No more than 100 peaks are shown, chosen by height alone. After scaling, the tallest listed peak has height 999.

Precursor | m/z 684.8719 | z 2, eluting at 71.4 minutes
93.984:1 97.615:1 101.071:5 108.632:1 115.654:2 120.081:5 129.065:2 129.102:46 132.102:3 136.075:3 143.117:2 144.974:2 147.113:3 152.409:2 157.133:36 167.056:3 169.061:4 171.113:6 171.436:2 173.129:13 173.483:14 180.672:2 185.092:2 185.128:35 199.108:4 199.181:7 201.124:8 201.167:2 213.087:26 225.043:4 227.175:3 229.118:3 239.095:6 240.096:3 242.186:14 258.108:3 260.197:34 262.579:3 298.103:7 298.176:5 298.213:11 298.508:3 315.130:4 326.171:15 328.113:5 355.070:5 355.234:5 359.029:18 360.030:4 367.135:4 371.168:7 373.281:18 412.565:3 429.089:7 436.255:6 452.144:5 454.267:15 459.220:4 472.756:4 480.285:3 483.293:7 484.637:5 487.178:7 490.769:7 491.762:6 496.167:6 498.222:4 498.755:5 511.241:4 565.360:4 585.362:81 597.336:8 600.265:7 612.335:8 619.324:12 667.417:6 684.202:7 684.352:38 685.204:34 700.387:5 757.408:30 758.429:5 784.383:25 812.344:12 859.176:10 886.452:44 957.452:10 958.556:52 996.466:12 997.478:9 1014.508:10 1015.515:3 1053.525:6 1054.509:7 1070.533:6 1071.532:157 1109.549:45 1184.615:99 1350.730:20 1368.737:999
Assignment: ALIGQEGDPDLKL (99%)
PTMs: none
Explained intensity: 76%
Bonds covered: 10 of 12
Precursor neutral mass: 1367.729 Da
Interpreted peaks: 1368.737 (parent) | 1071.532 (y_10) | 1184.615 (y_11) | 585.362 (y_5) | 1109.549 (b_11) | 886.452 (y_8) | 157.133 (a_2) | 185.128 (b_2) | 260.197 (y_2) | 757.408 (y_7) | 784.383 (b_8) | 373.281 (y_3) | 454.267 (int(PDLK)) | 326.171 (int(PDL)) | 242.186 (y_2-H2O) | 619.324 (b_12(2+)) | 996.466 (b_10) | 298.213 (b_3) | 1014.508 (y_9) | 612.335 (b_6) | 483.293 (b_5) | 1054.509 (y_10-NH3) | 1053.525 (y_10-H2O) | 700.387 (y_6) | 498.755 (y_9-H2O(2+)) | 101.071 (immonium Q) | 355.234 (b_4) | 328.113 (int(DPD)) | 315.130 (int(GQE)) | 132.102 (y_1) | 1015.515 (y_9 M+1)

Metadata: The sample under study is from Homo sapiens. Sample conditions: run type: fraction series; strain: SK-N-MC expressing HLA-A*02:01; material: cells; health: Ewing sarcoma; treatment: untreated; extract: HLA class I peptides (bb7.2 immunoprecipitation); fraction: 3. Protease treatment was omitted before the peptides were measured. Data acquired on Orbitrap Fusion.